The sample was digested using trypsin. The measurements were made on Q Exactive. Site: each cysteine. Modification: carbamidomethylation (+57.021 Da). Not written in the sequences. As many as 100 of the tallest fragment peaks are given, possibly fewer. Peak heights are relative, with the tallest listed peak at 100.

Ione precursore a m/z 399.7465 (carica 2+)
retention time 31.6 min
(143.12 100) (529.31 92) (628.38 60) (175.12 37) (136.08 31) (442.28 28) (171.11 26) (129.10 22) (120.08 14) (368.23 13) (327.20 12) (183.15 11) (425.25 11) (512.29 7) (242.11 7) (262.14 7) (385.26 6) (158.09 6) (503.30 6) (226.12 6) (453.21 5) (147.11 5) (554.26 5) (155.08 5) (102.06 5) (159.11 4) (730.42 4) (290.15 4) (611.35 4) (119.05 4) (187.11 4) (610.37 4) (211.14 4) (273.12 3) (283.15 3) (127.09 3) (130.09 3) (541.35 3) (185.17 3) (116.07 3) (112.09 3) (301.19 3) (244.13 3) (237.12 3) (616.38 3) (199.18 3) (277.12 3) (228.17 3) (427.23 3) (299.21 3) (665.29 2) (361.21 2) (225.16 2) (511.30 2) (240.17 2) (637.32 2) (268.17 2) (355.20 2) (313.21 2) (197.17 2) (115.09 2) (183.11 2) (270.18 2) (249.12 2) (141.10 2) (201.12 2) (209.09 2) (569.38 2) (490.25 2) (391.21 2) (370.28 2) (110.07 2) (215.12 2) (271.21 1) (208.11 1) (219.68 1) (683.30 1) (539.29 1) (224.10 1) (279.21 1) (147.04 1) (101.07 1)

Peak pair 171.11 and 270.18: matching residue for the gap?
Spacing 99.07 -> valine (V), residue mass 99.07.

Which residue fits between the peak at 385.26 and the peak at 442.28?
Observed 57.02, residue mass 57.02, matched to glycine (G).

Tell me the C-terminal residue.
Arginine, written R.

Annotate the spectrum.
112.09 = imm. R-NH3; 127.09 = int(GP-CO); 143.12 = a2+; 155.08 = int(GP); 158.09 = y1-NH3+; 159.11 = int(VS-CO); 171.11 = b2+; 175.12 = y1+; 183.15 = int(PI-CO); 187.11 = int(VS); 211.14 = int(PI); 224.10 = int(SGP-H2O); 226.12 = int(VSG-H2O); 242.11 = int(SGP); 244.13 = int(VSG); 268.17 = int(GPI); 270.18 = b3+; 355.20 = int(SGPI); 368.23 = y3-NH3+; 385.26 = y3+; 425.25 = y4-NH3+; 442.28 = y4+; 511.30 = y5-H2O+; 512.29 = y5-NH3+; 529.31 = y5+; 610.37 = y6-H2O+; 611.35 = y6-NH3+; 628.38 = y6+

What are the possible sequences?
GIVSGPIR
P(correct): 0.99
Alternative assignments: n/a

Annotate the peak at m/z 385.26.
The peak at m/z 385.26 belongs to y3+, i.e. the last 3 residues (PIR), charge 1+.

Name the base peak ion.
The ion a2+ gives the peak at m/z 143.12; it corresponds to the first 2 residues (GI), charge 1+, minus CO.